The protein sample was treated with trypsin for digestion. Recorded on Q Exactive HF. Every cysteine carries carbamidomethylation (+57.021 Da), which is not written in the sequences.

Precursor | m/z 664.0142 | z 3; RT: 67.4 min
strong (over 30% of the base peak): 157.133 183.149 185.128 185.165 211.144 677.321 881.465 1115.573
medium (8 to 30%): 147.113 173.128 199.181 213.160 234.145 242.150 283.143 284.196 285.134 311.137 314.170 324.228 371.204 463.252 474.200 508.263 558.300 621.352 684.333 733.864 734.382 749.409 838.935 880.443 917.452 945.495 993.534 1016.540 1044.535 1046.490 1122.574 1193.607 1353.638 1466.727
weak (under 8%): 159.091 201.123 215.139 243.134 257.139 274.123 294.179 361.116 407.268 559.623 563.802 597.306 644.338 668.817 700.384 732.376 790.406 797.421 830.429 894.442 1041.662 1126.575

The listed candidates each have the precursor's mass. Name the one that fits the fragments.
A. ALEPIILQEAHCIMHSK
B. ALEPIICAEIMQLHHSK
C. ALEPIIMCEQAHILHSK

Best fit: B

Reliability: 99%
Assigned peaks:
mz,ion
147.113,y1
234.145,y2
371.204,y3
508.263,y4
621.352,y5
749.409,y6
880.443,y7
993.534,y8
1122.574,y9
1193.607,y10
597.306,y10 2+
1353.638,y11
677.321,y11 2+
1466.727,y12
733.864,y12 2+
790.406,y13 2+
838.935,y14 2+
559.623,y14 3+
185.128,b2
314.170,b3
797.421,b7
732.376,y6-NH3
668.817,y11-NH3 2+
830.429,y14-NH3 2+
894.442,y15-H2O 2+
157.133,a2
183.149,int PI-CO
211.144,int PI
215.139,int LE-CO
242.150,int QL
243.134,int LE
274.123,int IC
324.228,int PII
361.116,int CAE
474.200,int ICAE